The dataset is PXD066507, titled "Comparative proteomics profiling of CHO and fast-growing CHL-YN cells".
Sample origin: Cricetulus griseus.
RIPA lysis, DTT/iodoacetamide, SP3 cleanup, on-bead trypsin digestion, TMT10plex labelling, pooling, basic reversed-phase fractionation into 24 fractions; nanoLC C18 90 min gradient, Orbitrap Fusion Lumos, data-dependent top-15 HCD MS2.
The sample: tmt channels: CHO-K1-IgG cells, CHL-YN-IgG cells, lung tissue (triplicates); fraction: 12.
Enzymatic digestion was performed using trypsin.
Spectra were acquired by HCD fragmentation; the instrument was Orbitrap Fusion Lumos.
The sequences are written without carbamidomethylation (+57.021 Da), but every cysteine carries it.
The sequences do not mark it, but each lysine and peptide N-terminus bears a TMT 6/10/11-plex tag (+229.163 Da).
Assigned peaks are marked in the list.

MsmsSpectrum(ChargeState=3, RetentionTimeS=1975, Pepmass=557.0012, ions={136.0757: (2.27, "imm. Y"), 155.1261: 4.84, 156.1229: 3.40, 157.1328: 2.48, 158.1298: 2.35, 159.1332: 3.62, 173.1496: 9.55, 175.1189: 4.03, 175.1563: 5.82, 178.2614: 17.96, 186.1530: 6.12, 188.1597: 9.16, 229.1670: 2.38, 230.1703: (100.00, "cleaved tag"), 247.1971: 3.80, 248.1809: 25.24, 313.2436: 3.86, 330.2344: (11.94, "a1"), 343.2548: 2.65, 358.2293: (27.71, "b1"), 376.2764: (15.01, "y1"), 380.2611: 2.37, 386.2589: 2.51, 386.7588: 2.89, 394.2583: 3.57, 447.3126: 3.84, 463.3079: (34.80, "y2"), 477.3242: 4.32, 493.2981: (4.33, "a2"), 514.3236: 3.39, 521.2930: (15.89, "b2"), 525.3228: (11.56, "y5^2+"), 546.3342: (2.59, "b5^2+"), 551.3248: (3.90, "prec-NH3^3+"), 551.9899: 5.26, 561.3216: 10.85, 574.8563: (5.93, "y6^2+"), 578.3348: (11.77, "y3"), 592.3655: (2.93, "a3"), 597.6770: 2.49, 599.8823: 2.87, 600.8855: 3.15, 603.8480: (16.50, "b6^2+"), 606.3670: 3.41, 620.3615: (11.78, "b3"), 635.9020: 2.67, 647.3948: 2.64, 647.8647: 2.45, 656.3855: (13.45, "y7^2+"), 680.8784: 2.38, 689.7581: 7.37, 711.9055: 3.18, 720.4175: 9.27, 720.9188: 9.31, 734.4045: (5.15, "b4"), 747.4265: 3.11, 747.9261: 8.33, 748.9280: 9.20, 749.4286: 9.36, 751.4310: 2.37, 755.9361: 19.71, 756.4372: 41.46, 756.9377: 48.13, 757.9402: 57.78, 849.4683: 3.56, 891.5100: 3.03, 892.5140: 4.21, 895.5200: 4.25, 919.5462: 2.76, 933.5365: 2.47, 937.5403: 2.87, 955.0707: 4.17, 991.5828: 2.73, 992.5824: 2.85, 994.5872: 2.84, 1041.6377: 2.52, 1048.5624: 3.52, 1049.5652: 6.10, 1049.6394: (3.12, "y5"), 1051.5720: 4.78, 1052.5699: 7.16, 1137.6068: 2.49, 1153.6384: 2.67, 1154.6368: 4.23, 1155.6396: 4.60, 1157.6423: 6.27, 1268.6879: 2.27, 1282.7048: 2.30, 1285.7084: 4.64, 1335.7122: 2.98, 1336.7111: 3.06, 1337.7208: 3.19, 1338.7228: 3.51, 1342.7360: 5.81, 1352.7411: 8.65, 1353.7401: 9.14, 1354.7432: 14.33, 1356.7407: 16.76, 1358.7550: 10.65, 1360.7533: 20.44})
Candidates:
1. QYVNKDSK, 99%
Modifications: only the fixed ones; Molecular formula: C66[13C]12H128N15[15N]3O21; Theoretical neutral mass: 1667.9815 Da; Error: +0.2 ppm; Share of listed intensity explained: 34%; Backbone bonds with an ion: 7 of 7; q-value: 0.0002; Observed mass: 1667.982 Da; Residues the ladder does not order: none